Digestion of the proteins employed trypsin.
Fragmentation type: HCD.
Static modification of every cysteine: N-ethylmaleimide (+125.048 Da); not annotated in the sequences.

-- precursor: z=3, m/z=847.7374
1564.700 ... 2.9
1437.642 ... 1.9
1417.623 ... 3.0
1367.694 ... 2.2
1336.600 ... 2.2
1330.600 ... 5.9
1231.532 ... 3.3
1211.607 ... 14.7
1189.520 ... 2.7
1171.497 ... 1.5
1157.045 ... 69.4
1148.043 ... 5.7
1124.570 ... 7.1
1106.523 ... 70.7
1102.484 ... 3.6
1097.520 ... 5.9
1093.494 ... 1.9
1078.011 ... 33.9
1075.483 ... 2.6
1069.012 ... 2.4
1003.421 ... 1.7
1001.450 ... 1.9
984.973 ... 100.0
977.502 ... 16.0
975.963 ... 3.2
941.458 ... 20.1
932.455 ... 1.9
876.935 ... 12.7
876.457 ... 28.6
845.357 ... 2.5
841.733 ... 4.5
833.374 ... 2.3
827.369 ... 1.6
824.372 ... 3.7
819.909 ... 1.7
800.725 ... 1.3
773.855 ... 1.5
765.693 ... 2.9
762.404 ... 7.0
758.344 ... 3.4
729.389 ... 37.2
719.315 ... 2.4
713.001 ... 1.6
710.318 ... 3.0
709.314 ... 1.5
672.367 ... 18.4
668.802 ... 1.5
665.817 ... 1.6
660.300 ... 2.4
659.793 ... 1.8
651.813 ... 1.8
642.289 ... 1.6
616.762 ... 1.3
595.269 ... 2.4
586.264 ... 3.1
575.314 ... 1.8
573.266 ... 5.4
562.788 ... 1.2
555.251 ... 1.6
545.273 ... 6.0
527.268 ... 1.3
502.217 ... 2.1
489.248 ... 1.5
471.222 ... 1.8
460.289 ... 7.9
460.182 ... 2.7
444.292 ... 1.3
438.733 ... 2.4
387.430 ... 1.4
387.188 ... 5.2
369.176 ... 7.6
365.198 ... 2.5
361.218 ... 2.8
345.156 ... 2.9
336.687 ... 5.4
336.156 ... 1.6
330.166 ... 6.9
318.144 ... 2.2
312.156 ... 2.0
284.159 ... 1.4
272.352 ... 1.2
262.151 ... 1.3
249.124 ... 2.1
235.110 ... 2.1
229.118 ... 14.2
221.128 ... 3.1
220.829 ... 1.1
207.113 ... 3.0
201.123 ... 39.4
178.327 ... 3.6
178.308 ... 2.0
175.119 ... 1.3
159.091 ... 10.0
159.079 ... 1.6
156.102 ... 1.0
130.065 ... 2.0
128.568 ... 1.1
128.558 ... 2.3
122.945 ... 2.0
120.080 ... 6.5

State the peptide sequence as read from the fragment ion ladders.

Charge 3+ and m/z 847.7374 put the neutral mass of the precursor at 2540.190 Da.

Take water plus a proton (19.018) as the start and read the y series from the C-terminus:
y1 175.119: +156.101 = R
y2 262.151: +87.032 = S
y3 361.218: +99.067 = V
y4 460.289: +99.071 = V
y5 575.314: +115.025 = D
y6 672.367: +97.053 = P
y7 729.389: +57.022 = G
y8 876.457: +147.068 = F
y9 977.502: +101.045 = T
y10 1124.570: +147.068 = F
y11 1211.607: +87.037 = S
y(n) 1367.694: +156.087 = possibly R, or G + V
The last y ion falls 1173.50 short of MH+, which corresponds to a gap, not read here

Starting from a proton (1.007), the b series reads from the N-terminus:
b2 229.118: +228.111 = possibly D + L/I, or E + V, or M + P
b3 330.166: +101.048 = T
b4 387.188: +57.022 = G
b5 573.266: +186.078 = W
b6 660.300: +87.034 = S
b(n) 1231.532: +571.232 = a gap, not read here
b(n) 1330.600: +99.068 = V
b(n) 1417.623: +87.023 = S
b(n) 1564.700: +147.077 = F

The complement of y 1367.694 lies 514.21 from b 660.300: a gap, not read here
The complement of y 1367.694 lies 57.02 from b 1231.532: G

Sequence with mass gaps: <gap 228.111>TGWS<gap 514.21>GVSFTFGPDVVSR.

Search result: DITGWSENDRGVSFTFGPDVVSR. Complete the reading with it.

228.111: DI, 228.111 by calculation
514.21: ENDR, 514.214 by calculation
The peptide's calculated mass is 2540.193 Da.

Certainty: confident
Fragment matches: {"imm(F)": 120.080, "imm(W)": 159.091, "y1": 175.119, "a2": 201.123, "internal SF-CO": 207.113, "internal FT-CO": 221.128, "b2": 229.118, "internal SF": 235.110, "internal FT": 249.124, "y2": 262.151, "b3-H2O": 312.156, "internal SFT-H2O": 318.144, "b3": 330.166, "internal SFT": 336.156, "y6 2+": 336.687, "internal TGW": 345.156, "y3": 361.218, "y7 2+": 365.198, "b4-H2O": 369.176, "b4": 387.188, "y8 2+": 438.733, "internal GWSE": 460.182, "y4": 460.289, "a5": 545.273, "b5-H2O": 555.251, "y10 2+": 562.788, "b5": 573.266, "y5": 575.314, "b6-H2O": 642.289, "b6": 660.300, "y6": 672.367, "b13 2+": 709.314, "y7": 729.389, "y14 2+": 762.404, "b14-H2O 2+": 773.855, "y15 2+": 819.909, "b15-H2O 2+": 824.372, "b15 2+": 833.374, "precursor-H2O 3+": 841.733, "y8": 876.457, "y16 2+": 876.935, "y17-H2O 2+": 932.455, "y17 2+": 941.458, "y18-H2O 2+": 975.963, "y9": 977.502, "y18 2+": 984.973, "y19-H2O 2+": 1069.012, "y19 2+": 1078.011, "y20-H2O 2+": 1097.520, "y20 2+": 1106.523, "y10": 1124.570, "y21-H2O 2+": 1148.043, "y21 2+": 1157.045, "y11": 1211.607, "b11": 1231.532, "b12": 1330.600, "y13": 1367.694, "b13": 1417.623, "b14": 1564.700}